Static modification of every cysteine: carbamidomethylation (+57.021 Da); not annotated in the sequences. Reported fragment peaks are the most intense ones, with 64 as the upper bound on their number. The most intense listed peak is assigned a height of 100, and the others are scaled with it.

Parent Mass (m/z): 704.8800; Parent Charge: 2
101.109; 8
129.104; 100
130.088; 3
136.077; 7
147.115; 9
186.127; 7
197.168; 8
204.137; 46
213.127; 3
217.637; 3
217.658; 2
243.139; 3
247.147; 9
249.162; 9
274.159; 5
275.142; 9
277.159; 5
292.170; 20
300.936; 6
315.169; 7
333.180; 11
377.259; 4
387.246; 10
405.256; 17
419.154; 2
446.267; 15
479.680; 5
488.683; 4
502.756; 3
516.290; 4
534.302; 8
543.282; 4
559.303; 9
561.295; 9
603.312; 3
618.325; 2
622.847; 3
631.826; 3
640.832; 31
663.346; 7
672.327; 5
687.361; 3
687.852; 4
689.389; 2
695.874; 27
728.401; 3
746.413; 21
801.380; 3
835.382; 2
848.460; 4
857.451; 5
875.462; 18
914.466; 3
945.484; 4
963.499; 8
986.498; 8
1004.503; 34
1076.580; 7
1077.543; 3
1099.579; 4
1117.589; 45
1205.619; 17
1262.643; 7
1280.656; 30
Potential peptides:
1. KYIEEGKDLEGK (99%)
Modified residues: none
Molecular formula: C62H101N15O22
Monoisotopic mass: 1407.7246 Da
Precursor error: +14.8 ppm
Share of listed intensity explained: 90%
Backbone bonds with an ion: 11 of 11
Stretches of unproven order: none
Fragment assignments:
101.109; 8 = a1+
129.104; 100 = y1-H2O+
130.088; 3 = y1-NH3+
136.077; 7 = imm. Y
147.115; 9 = y1+
186.127; 7 = y2-H2O+
197.168; 8 = unassigned
204.137; 46 = y2+
213.127; 3 = unassigned
217.637; 3 = unassigned
217.658; 2 = unassigned
243.139; 3 = int(IE)
247.147; 9 = unassigned
249.162; 9 = int(YI-CO)
274.159; 5 = b2-H2O+
275.142; 9 = b2-NH3+
277.159; 5 = int(YI)
292.170; 20 = b2+
300.936; 6 = unassigned
315.169; 7 = y3-H2O+
333.180; 11 = y3+
377.259; 4 = a3+
387.246; 10 = b3-H2O+
405.256; 17 = b3+
419.154; 2 = unassigned
446.267; 15 = y4+
479.680; 5 = unassigned
488.683; 4 = unassigned
502.756; 3 = y9++
516.290; 4 = b4-H2O+
534.302; 8 = b4+
543.282; 4 = y5-H2O+
559.303; 9 = y10++
561.295; 9 = y5+
603.312; 3 = b10++
618.325; 2 = unassigned
622.847; 3 = unassigned
631.826; 3 = b11++
640.832; 31 = y11++
663.346; 7 = b5+
672.327; 5 = unassigned
687.361; 3 = unassigned
687.852; 4 = unassigned
689.389; 2 = y6+
695.874; 27 = prec-H2O++
728.401; 3 = y7-H2O+
746.413; 21 = y7+
801.380; 3 = unassigned
835.382; 2 = unassigned
848.460; 4 = b7+
857.451; 5 = y8-H2O+
875.462; 18 = y8+
914.466; 3 = unassigned
945.484; 4 = b8-H2O+
963.499; 8 = b8+
986.498; 8 = y9-H2O+
1004.503; 34 = y9+
1076.580; 7 = b9+
1077.543; 3 = unassigned
1099.579; 4 = y10-H2O+
1117.589; 45 = y10+
1205.619; 17 = b10+
1262.643; 7 = b11+
1280.656; 30 = y11+

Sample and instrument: Protease for the digest: trypsin. MS instrument: Q Exactive HF-X | fragmentation: HCD.